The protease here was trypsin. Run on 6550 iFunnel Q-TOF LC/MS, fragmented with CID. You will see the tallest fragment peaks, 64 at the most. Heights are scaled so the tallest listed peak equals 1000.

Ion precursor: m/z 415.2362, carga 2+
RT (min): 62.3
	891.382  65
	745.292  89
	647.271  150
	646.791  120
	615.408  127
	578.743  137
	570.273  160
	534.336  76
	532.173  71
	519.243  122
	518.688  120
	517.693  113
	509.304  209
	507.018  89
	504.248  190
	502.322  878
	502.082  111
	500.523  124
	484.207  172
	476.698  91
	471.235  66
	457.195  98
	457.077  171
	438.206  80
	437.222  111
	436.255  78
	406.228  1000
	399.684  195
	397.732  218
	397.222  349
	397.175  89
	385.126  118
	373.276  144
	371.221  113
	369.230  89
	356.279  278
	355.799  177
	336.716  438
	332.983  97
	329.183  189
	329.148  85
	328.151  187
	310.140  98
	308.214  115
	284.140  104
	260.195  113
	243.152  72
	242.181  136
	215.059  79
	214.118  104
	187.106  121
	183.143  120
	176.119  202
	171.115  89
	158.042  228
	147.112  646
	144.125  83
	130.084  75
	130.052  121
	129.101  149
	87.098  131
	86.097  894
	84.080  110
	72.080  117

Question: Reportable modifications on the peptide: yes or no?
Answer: No reportable modification.

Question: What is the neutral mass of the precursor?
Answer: By the relation M = (m/z − 1.00728) × 2, M is 828.458 Da.

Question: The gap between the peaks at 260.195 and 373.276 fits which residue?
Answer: The residue mass of leucine or isoleucine (L/I) is 113.084, which matches the gap of 113.081.

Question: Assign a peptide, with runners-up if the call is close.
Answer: TEPELLK
Conf.: 85%
Could also be: something else (15%)

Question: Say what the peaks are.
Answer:
147.11 y1
260.20 y2
373.28 y3
502.32 y4
328.15 b3
457.20 b4
570.27 b5
129.10 y1-H2O
130.08 y1-NH3
243.15 y4-NH3²⁺
310.14 b3-H2O
406.23 precursor-H2O²⁺
84.08 imm K-NH3
86.10 imm L/I
87.10 imm L/I+i

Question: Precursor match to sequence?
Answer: The error is -1.7 ppm, given a calculated m/z of 415.2369.